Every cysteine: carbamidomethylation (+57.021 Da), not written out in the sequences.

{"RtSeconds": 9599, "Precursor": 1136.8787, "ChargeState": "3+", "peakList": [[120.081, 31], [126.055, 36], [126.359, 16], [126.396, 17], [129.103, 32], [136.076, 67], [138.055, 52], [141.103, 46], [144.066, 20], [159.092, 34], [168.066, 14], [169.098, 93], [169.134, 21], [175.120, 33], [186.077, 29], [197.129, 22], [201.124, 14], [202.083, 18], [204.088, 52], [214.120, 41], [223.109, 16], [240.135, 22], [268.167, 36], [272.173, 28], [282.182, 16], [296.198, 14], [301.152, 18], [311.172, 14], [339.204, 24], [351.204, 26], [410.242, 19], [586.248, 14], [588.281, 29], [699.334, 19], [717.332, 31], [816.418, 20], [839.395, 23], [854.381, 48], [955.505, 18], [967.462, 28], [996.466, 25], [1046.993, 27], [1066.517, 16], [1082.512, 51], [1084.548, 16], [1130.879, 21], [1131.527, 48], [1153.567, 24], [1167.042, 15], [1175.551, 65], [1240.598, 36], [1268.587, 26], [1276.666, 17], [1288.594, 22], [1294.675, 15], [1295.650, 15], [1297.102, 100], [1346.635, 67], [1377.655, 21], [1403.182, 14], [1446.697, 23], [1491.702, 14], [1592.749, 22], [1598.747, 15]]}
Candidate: VNSSESIVGWWATGNEVTNHSSVIHEYYSR
Confidence in the match: 99%
Next best: none close
Modifications: none
Molecular formula: C150H218N42O50
Theoretical neutral mass: 3407.5807 Da
Precursor error: +9.8 ppm
Measured neutral mass: 3407.614 Da
Ion assignments: 1297.102 -> y22++; 1346.635 -> b25++; 136.076 -> imm(Y); 1175.551 -> y20++; 1082.512 -> y19++; 854.381 -> y6+; 214.120 -> b2+; 1240.598 -> y10+; 159.092 -> imm(W); 175.120 -> y1+; 588.281 -> y4+; 967.462 -> y7+; 1046.993 -> y18++; 1268.587 -> y21++; 996.466 -> y17++; 1153.567 -> y9+; 1446.697 -> y25++; 1288.594 -> y22-NH3++; 1592.749 -> y13+; 1130.879 -> precursor-H2O+++; 1377.655 -> y11+; 816.418 -> b8+; 699.334 -> b7-H2O+; 301.152 -> b3+; 202.083 -> int NS; 1167.042 -> y20-NH3++; 201.124 -> int SI; 586.248 -> b6-H2O+; 1403.182 -> y24++; 1491.702 -> y12+

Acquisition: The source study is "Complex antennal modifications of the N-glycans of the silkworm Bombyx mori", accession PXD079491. The sample was obtained from Bombyx mori. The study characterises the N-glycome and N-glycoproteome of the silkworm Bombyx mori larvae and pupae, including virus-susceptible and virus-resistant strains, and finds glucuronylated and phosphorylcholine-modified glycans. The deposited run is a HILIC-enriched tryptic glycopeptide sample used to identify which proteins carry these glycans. Experimental condition: extract: HILIC glycopeptide enrichment, trypsin in-solution digest. Proteins were digested with trypsin. Run on Q Exactive HF, fragmented with HCD.